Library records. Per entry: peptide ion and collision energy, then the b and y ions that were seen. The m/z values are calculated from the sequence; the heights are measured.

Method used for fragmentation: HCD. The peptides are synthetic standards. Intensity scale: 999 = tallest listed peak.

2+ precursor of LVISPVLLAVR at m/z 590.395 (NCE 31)
mz=175.119 int=280 (y_1)
mz=213.160 int=999 (b_2)
mz=274.187 int=20 (y_2)
mz=326.244 int=170 (b_3)
mz=345.224 int=90 (y_3)
mz=384.261 int=779 (y_7++)
mz=413.276 int=130 (b_4)
mz=427.777 int=110 (y_8++)
mz=458.309 int=90 (y_4)
mz=484.319 int=10 (y_9++)
mz=510.329 int=20 (b_5)
mz=571.393 int=170 (y_5)
mz=609.397 int=10 (b_6)
mz=670.461 int=60 (y_6)
mz=767.514 int=939 (y_7)
mz=854.546 int=839 (y_8)
mz=967.630 int=899 (y_9)

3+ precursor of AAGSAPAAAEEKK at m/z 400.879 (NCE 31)
mz=143.081 int=250 (b_2)
mz=147.113 int=100 (y_1)
mz=200.103 int=20 (b_3)
mz=275.208 int=130 (y_2)
mz=287.135 int=30 (b_4)
mz=302.669 int=30 (y_5++)
mz=338.187 int=20 (y_6++)
mz=358.172 int=40 (b_5)
mz=373.706 int=20 (y_7++)
mz=404.250 int=70 (y_3)
mz=422.232 int=999 (y_8++)
mz=455.225 int=30 (b_6)
mz=457.751 int=120 (y_9++)
mz=501.267 int=20 (y_10++)
mz=526.262 int=30 (b_7)
mz=527.762 int=30 (b_12++)
mz=529.777 int=60 (y_11++)
mz=533.293 int=60 (y_4)
mz=565.296 int=20 (y_12++)
mz=604.330 int=200 (y_5)
mz=675.367 int=220 (y_6)
mz=746.404 int=190 (y_7)
mz=843.457 int=380 (y_8)
mz=914.494 int=30 (y_9)

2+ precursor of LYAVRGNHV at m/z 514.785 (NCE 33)
mz=118.086 int=60 (y_1)
mz=255.145 int=130 (y_2)
mz=277.155 int=210 (b_2)
mz=348.192 int=60 (b_3)
mz=376.712 int=70 (y_7++)
mz=426.210 int=40 (y_4)
mz=456.246 int=200 (b_8++)
mz=458.243 int=200 (y_8++)
mz=582.311 int=120 (y_5)
mz=681.379 int=170 (y_6)
mz=752.416 int=999 (y_7)
mz=774.426 int=490 (b_7)
mz=911.485 int=150 (b_8)
mz=915.480 int=509 (y_8)

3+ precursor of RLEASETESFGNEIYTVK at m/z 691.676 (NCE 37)
mz=147.113 int=410 (y_1)
mz=246.181 int=240 (y_2)
mz=270.192 int=50 (b_2)
mz=347.229 int=440 (y_3)
mz=394.201 int=50 (b_7++)
mz=399.235 int=240 (b_3)
mz=470.272 int=300 (b_4)
mz=502.238 int=50 (b_9++)
mz=510.292 int=599 (y_4)
mz=557.304 int=420 (b_5)
mz=604.283 int=20 (b_11++)
mz=623.376 int=220 (y_5)
mz=686.347 int=999 (b_6)
mz=725.826 int=50 (b_13++)
mz=752.419 int=120 (y_6)
mz=787.394 int=440 (b_7)
mz=866.462 int=120 (y_7)
mz=916.437 int=539 (b_8)
mz=923.483 int=529 (y_8)
mz=1003.469 int=360 (b_9)
mz=1070.552 int=140 (y_9)
mz=1150.537 int=30 (b_10)
mz=1157.584 int=100 (y_10)
mz=1207.559 int=50 (b_11)
mz=1286.626 int=30 (y_11)
mz=1321.602 int=30 (b_12)
mz=1450.645 int=30 (b_13)